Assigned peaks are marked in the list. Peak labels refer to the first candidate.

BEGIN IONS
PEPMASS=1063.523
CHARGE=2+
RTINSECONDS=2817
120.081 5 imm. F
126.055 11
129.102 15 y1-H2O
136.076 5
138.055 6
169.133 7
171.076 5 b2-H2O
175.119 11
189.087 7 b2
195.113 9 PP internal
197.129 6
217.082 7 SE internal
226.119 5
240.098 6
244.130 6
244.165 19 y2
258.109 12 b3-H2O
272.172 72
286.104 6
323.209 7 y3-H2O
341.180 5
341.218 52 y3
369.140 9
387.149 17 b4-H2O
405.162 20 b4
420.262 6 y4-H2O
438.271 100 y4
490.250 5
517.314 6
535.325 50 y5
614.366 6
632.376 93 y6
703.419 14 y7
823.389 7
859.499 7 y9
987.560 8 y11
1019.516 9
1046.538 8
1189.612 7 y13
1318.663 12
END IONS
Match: TSSEIANSFSDGAGVAPPPPPK (99%)
Calculated monoisotopic mass: 2125.0328 Da | Cleavages seen: 11 of 21 | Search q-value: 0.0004

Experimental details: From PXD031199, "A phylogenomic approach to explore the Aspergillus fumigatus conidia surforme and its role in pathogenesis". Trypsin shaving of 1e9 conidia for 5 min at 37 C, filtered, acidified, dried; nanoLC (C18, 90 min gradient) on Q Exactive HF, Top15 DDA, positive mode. Proteolysis: trypsin. MS/MS acquired on Q Exactive HF.